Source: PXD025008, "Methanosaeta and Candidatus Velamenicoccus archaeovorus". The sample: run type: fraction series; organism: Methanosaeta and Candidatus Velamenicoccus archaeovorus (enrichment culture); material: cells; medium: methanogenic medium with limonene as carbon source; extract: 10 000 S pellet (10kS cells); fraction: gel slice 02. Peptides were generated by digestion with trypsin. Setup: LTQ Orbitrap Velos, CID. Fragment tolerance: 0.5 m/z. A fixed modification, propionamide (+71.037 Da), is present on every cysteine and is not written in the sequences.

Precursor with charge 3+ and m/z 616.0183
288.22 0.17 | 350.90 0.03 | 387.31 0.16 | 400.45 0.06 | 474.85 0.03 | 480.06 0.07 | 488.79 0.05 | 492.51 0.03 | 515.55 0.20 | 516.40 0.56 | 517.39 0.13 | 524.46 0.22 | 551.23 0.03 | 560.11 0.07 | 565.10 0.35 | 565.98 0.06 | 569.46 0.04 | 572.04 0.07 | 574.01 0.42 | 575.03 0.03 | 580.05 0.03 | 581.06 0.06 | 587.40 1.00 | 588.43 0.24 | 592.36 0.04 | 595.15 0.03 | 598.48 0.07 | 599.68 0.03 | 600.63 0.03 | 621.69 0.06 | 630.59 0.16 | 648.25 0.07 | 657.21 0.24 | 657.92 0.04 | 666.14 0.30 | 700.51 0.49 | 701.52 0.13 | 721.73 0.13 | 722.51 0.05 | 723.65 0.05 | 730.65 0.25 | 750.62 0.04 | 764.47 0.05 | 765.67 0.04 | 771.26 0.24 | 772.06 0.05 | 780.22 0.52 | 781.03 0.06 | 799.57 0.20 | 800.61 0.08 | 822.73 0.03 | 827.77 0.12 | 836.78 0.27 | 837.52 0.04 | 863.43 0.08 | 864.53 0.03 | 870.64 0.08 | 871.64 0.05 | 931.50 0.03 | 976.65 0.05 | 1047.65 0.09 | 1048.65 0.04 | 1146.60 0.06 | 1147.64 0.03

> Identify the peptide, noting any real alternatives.
SKDFNTAVLAVLAEVIR, 99%

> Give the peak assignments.
- y2, 288.22
- y6++, 350.90
- y3, 387.31
- y7++, 400.45
- b9++, 488.79
- y9++, 492.51
- b10-H2O++, 515.55
- y4, 516.40
- y4 iso1, 517.39
- b10++, 524.46
- b11-H2O++, 565.10
- b11++, 574.01
- y5, 587.40
- y5 iso1, 588.43
- b5, 592.36
- b12++, 630.59
- b13-H2O++, 657.21
- b13++, 666.14
- y6, 700.51
- y6 iso1, 701.52
- b14-H2O++, 721.73
- b14++, 730.65
- b7, 764.47
- b15-H2O++, 771.26
- b15++, 780.22
- y7, 799.57
- y7 iso1, 800.61
- b16-H2O++, 827.77
- b16++, 836.78
- b8, 863.43
- b8 iso1, 864.53
- y8, 870.64
- y8 iso1, 871.64
- b9, 976.65
- b10, 1047.65
- b10 iso1, 1048.65
- b11, 1146.60
- b11 iso1, 1147.64

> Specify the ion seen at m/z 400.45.
Peak at m/z 400.45, assigned y7++: the last 7 residues (VLAEVIR), charge 2+.

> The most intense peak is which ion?
m/z 587.40 corresponds to y5, i.e. the last 5 residues (AEVIR), charge 1+.

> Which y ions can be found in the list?
y2, y3, y4, y5, y6, y7, y8 and y9.

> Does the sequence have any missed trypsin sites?
Uncut after K2; total 1.